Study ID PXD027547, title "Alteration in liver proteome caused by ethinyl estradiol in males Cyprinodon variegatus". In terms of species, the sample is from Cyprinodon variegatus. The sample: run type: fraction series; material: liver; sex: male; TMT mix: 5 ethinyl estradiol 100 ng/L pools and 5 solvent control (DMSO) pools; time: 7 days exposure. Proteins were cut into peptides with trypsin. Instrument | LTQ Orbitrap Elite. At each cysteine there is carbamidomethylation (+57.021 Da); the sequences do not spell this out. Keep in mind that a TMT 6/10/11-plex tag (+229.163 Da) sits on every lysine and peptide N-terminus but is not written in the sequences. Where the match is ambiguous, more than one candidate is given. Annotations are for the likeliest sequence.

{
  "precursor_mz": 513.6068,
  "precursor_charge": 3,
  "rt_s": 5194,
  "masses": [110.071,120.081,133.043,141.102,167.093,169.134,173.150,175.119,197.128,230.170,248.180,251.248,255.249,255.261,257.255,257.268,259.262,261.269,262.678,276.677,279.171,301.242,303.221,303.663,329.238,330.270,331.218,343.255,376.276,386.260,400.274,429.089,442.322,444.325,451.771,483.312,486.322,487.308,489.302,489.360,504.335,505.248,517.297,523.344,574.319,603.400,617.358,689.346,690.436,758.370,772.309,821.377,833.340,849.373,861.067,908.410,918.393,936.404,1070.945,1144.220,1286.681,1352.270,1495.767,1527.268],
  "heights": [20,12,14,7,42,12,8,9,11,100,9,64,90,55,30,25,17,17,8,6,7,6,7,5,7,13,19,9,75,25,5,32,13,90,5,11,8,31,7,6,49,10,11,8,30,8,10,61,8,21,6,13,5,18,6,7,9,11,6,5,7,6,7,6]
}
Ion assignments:
376.28: y(1)
504.34: y(2)
603.40: y(3)
690.44: y(4)
331.22: b(1)
517.30: b(2)
574.32: b(3)
689.35: b(4)
849.37: b(5)
936.40: b(6)
486.32: y(2)-H2O
487.31: y(2)-NH3
918.39: b(6)-H2O
303.22: a(1)
489.30: a(2)
821.38: a(5)
908.41: a(6)
133.04: imm(C(cam))
230.17: tag ion
Best hit: TWGDCSVQK
Confidence: 99%
Modifications: only the fixed ones
Molecular formula: C61[13C]8H109N15[15N]2O20S
Precursor error: +1.4 ppm
Share of listed intensity explained: 38%
Cleavages seen: 8 of 8
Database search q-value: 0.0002
Taxon: Cyprinodon variegatus
Order taken from the database: none